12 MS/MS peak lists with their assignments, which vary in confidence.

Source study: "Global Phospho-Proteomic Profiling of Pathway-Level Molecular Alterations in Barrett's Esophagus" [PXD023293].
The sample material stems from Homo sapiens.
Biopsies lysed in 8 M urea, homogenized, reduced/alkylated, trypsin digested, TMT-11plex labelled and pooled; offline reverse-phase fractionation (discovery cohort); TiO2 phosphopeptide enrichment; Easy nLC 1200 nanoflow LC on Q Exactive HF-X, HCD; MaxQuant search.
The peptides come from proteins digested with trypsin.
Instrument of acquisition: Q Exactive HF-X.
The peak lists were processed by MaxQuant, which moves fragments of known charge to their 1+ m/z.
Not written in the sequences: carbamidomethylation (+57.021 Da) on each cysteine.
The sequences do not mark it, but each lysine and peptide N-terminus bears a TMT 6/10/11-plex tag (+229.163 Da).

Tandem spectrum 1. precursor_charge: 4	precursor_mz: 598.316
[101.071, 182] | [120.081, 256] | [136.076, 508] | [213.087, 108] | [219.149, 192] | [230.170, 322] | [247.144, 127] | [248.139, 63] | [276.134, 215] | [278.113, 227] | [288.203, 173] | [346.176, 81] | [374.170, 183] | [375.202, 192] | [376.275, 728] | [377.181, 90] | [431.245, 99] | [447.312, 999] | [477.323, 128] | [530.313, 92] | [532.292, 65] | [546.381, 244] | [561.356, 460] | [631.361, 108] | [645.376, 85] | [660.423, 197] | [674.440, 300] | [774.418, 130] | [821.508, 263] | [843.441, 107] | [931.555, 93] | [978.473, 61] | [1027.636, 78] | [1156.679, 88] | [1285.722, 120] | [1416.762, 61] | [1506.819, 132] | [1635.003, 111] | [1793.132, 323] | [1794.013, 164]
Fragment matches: 376.28 (y1 +K); 1027.64 (y4 +MYK); 1156.68 (y5 +E); 1285.72 (y6 +E); 1416.76 (y7 +M); 431.25 (b2 +NS); 530.31 (b3 +V); 631.36 (b4 +T); 843.44 (b6 +PD); 136.08 (immonium Y); 230.17 (whole tag)
Likeliest peptide: NSVTPDMMEEMYKK (99%)
Intensity explained: 28% | Organism: Homo sapiens | Precursor neutral mass: 2389.235 Da

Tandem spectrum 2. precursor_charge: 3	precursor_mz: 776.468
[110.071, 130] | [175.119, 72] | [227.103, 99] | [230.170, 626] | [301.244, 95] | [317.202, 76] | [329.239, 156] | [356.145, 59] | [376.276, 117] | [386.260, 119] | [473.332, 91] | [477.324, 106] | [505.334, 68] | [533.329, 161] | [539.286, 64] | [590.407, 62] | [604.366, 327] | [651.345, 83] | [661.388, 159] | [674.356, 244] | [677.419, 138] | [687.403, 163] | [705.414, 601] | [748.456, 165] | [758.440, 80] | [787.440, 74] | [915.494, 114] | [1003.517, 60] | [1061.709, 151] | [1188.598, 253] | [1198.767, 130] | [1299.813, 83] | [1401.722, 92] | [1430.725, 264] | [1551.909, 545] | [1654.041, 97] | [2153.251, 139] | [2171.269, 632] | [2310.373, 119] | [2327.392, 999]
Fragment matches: 376.28 (y1 +K); 477.32 (y2 +T); 590.41 (y3 +I); 1061.71 (y5 +NK); 1198.77 (y6 +H); 1299.81 (y7 +T); 1654.04 (y10 +LQL); 317.20 (b1 +S); 674.36 (b4 +LED); 787.44 (b5 +L); 915.49 (b6 +Q); 2327.39 (p); 110.07 (immonium H); 230.17 (whole tag)
Likeliest peptide: SLEDLQLTHNKITK (99%)
Intensity explained: 39% | Organism: Homo sapiens | Precursor neutral mass: 2326.382 Da

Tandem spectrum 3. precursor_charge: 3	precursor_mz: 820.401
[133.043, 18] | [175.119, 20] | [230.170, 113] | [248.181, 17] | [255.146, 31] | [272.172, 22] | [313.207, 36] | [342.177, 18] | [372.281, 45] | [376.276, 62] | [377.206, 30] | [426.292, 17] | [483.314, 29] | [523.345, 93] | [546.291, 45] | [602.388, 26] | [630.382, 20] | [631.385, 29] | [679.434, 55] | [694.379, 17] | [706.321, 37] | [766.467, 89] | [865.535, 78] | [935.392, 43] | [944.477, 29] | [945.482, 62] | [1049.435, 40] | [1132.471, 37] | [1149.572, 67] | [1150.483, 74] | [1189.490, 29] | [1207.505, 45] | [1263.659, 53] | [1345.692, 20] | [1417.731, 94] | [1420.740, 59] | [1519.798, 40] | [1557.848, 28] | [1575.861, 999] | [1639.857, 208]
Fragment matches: 376.28 (y1 +K); 523.35 (y2 +F); 679.43 (y4 +GV); 766.47 (y5 +S); 865.54 (y6 +V); 546.29 (b3 +CGV); 706.32 (b4 +C); 935.39 (b7 +GGD); 1049.44 (b8 +N); 1150.48 (b9 +T); 1207.51 (b10 +G); 1132.47 (b9-H2O); 1189.49 (b10-H2O); 133.04 (immonium C(cam)); 230.17 (whole tag)
Likeliest peptide: CGVCGGDNTGCQVVSGVFK (99%)
Intensity explained: 30% | Organism: Homo sapiens | Precursor neutral mass: 2458.181 Da

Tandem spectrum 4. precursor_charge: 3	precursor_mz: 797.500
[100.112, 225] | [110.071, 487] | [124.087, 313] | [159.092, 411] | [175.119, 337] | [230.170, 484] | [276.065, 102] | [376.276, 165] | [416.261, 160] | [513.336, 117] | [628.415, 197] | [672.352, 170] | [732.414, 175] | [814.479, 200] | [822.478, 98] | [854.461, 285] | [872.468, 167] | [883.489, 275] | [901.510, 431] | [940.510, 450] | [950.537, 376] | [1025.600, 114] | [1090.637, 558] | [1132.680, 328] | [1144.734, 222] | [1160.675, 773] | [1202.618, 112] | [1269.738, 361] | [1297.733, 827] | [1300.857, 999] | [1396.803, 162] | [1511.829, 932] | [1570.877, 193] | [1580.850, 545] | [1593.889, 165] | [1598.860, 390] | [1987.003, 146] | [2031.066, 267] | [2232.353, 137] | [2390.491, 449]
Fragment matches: 175.12 (y1 +R); 416.26 (y3 +QL); 1090.64 (y9); 1300.86 (b6); 2390.49 (p); 110.07 (immonium H); 230.17 (whole tag)
Likeliest peptide: KAGKLDPHLVLDQLR (60%)
Precursor neutral mass: 2389.478 Da

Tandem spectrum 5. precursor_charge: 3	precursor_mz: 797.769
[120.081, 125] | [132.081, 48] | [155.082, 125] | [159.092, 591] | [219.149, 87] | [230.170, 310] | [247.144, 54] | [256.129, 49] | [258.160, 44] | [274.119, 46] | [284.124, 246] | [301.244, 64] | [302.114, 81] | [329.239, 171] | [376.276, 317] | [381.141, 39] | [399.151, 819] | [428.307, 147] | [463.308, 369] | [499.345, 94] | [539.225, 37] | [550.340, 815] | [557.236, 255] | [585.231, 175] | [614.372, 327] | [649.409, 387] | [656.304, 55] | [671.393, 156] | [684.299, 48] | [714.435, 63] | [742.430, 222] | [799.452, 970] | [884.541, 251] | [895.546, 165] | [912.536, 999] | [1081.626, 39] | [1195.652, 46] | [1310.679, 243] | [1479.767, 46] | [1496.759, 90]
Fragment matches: 376.28 (y1 +K); 463.31 (y2 +S); 550.34 (y3 +S); 649.41 (y4 +V); 895.55 (y6 +VF); 1081.63 (y7 +W); 1479.77 (y11); 329.24 (b1 +V); 428.31 (b2 +V); 499.35 (b3 +A); 614.37 (b4 +D); 671.39 (b5 +G); 742.43 (b6 +A); 799.45 (b7 +G); 912.54 (b8 +L); 1195.65 (b11 +PGE); 1310.68 (b12 +D); 1496.76 (b13 +W); 301.24 (a1); 714.44 (a6); 884.54 (a8); 155.08 (internal PG); 219.15 (internal VF-CO); 247.14 (internal VF); 274.12 (internal DW-CO); 284.12 (internal PGE); 302.11 (internal DW); 399.15 (internal PGED); 585.23 (internal PGEDW); 684.30 (internal PGEDWV); 120.08 (immonium F); 159.09 (immonium W); 230.17 (whole tag)
Likeliest peptide: VVADGAGLPGEDWVFVSSK (99%)
Intensity explained: 94% | Organism: Homo sapiens | Precursor neutral mass: 2390.285 Da

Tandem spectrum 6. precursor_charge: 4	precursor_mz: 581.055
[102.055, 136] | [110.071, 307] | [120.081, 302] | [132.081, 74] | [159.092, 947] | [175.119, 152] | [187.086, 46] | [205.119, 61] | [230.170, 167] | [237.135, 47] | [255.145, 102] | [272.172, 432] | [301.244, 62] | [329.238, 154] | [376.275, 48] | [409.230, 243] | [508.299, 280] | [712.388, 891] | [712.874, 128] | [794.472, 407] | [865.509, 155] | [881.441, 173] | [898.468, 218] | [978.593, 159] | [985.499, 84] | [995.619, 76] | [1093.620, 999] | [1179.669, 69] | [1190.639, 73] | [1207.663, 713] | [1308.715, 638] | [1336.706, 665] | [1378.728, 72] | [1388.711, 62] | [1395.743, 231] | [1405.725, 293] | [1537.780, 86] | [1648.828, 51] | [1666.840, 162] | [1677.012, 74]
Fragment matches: 175.12 (y1 +R); 272.17 (y2 +P); 409.23 (y3 +H); 205.12 (y3²⁺); 508.30 (y4 +V); 712.39 (y6 +GF); 898.47 (y7 +W); 985.50 (y8 +S); 329.24 (b1 +V); 794.47 (b5); 865.51 (b6 +A); 978.59 (b7 +L); 1093.62 (b8 +D); 1207.66 (b9 +N); 1336.71 (b10 +E); 1666.84 (b13 +SWG); 255.15 (y2-NH3); 881.44 (y7-NH3); 1190.64 (b9-NH3); 1405.73 (b11-H2O); 1648.83 (b13-H2O); 301.24 (a1); 1179.67 (a9); 1308.72 (a10); 237.14 (internal VH); 102.06 (immonium E); 110.07 (immonium H); 120.08 (immonium F); 159.09 (immonium W); 230.17 (whole tag)
Likeliest peptide: VPRPDALDNESWGFVHPR (99%)
Intensity explained: 91% | Organism: Homo sapiens | Precursor neutral mass: 2320.191 Da

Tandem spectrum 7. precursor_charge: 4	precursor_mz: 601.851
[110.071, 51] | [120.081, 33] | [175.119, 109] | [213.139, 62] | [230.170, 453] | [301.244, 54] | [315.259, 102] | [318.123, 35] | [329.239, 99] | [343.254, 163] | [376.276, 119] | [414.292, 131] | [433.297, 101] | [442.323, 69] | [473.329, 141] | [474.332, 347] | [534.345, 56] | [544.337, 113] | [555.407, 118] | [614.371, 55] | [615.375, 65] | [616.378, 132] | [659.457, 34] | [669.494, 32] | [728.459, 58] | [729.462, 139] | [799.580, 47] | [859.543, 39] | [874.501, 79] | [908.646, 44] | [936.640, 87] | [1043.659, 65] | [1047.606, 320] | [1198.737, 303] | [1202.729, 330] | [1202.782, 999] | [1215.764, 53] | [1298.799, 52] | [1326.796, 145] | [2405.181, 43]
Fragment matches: 376.28 (y1 +K); 433.30 (y2 +G); 534.35 (y3 +T); 799.58 (b3 +KVL); 936.64 (b4 +H); 1198.74 (b6 +FD); 1326.80 (b7 +Q); 908.65 (a4); 1298.80 (a7); 110.07 (immonium H); 120.08 (immonium F); 230.17 (whole tag)
Likeliest peptide: KVLHFDQVTENTTGK (98%)
Intensity explained: 27% | Organism: Homo sapiens | Precursor neutral mass: 2403.375 Da

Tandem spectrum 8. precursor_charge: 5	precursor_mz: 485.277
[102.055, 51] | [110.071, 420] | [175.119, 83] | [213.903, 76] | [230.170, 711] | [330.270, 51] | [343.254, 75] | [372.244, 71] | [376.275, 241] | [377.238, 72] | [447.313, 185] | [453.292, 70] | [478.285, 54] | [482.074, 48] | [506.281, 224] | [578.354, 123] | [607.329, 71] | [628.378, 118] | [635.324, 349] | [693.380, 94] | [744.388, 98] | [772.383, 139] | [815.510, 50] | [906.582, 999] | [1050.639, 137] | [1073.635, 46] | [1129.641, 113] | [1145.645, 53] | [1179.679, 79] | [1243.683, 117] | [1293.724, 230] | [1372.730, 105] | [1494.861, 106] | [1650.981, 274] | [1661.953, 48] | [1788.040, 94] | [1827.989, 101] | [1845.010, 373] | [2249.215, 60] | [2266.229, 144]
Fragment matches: 376.28 (y1 +K); 447.31 (y2 +A); 578.35 (y3 +M); 693.38 (y4 +D); 1050.64 (y5 +K); 1179.68 (y6 +E); 1293.72 (y7 +N); 1650.98 (y8 +K); 1788.04 (y9 +H); 377.24 (b1 +F); 506.28 (b2 +E); 635.32 (b3 +E); 772.38 (b4 +H); 1129.64 (b5 +K); 1243.68 (b6 +N); 1372.73 (b7 +E); 1845.01 (b9 +KD); 1827.99 (b9-NH3); 478.29 (a2); 607.33 (a3); 744.39 (a4); 102.06 (immonium E); 110.07 (immonium H); 230.17 (whole tag)
Likeliest peptide: FEEHKNEKDMAK (99%)
Intensity explained: 68% | Organism: Homo sapiens | Precursor neutral mass: 2421.349 Da

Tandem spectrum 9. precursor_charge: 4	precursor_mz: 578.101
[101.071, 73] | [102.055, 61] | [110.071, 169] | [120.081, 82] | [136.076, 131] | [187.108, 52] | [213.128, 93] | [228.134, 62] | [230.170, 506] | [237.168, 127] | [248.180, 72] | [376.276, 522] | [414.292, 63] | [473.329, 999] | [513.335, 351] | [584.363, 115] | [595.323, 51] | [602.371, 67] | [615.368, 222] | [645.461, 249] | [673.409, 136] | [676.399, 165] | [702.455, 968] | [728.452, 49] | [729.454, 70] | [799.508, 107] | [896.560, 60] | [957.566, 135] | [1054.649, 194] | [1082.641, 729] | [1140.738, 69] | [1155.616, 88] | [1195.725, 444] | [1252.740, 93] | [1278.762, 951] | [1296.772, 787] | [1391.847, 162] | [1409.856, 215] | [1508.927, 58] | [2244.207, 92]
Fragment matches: 376.28 (y1 +K); 473.33 (y2 +P); 237.17 (y2²⁺); 602.37 (y3 +E); 673.41 (y4 +A); 702.46 (b2 +KD); 799.51 (b3 +P); 896.56 (b4 +P); 1082.64 (b5 +W); 1195.73 (b6 +I); 1296.77 (b7 +T); 1409.86 (b8 +L); 1508.93 (b9 +V); 584.36 (y3-H2O); 1278.76 (b7-H2O); 1391.85 (b8-H2O); 1054.65 (a5); 228.13 (internal VQ); 595.32 (internal PPWIT); 101.07 (immonium Q); 102.06 (immonium E); 230.17 (whole tag)
Likeliest peptide: KDPPWITLVQAEPK (99%)
Intensity explained: 77% | Organism: Homo sapiens | Precursor neutral mass: 2308.375 Da

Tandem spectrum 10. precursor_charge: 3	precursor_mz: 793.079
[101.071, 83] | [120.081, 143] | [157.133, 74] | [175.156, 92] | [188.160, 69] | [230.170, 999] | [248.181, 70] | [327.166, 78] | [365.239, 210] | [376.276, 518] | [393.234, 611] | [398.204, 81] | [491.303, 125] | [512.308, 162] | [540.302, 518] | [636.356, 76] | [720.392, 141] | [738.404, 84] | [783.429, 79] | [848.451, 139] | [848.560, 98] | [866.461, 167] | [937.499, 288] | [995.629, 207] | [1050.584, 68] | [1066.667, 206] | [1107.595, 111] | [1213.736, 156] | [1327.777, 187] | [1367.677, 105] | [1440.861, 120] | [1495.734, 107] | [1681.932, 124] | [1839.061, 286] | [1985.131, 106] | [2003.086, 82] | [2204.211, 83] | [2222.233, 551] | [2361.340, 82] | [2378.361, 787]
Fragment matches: 376.28 (y1 +K); 636.36 (y3 +EM); 783.43 (y4 +F); 1107.60 (b5); 1367.68 (b7 +ME); 1495.73 (b8 +Q); 101.07 (immonium Q); 120.08 (immonium F); 230.17 (whole tag)
Likeliest peptide: KMEMEMEQVFEMK (90%)
Intensity explained: 27% | Organism: Homo sapiens | Precursor neutral mass: 2376.215 Da

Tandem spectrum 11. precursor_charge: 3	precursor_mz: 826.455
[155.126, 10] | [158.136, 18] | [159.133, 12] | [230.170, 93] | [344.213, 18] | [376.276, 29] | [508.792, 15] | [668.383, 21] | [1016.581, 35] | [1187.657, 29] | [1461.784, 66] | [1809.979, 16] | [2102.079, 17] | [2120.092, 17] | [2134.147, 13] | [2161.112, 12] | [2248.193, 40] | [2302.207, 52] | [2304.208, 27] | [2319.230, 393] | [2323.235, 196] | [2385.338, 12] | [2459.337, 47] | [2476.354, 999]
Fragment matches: 376.28 (y1 +K); 668.38 (y3 +YE); 1461.78 (y7); 2134.15 (y11); 344.21 (b1 +N); 1016.58 (b5); 508.79 (b5²⁺); 1809.98 (b9); 2102.08 (b11 +YE); 230.17 (whole tag)
Likeliest peptide: NAEKDFCKEYEK (90%)
Intensity explained: 15% | Organism: Homo sapiens | Precursor neutral mass: 2476.343 Da

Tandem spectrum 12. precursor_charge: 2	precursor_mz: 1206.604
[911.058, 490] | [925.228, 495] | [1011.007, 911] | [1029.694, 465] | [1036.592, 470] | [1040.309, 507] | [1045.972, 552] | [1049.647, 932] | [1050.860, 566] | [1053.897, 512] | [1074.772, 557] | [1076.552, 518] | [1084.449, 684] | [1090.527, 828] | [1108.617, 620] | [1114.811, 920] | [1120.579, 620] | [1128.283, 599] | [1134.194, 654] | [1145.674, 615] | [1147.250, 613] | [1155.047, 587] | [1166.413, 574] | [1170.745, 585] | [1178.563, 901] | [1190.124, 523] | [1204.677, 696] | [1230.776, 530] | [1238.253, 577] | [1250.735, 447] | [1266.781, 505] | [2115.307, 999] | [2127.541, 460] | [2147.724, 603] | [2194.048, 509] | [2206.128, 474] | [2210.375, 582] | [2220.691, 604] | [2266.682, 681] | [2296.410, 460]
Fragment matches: 1108.62 (b6); 2194.05 (b16)
Likeliest peptide: SDSKTMTESFSFSSNVLS (60%)
Precursor neutral mass: 2411.193 Da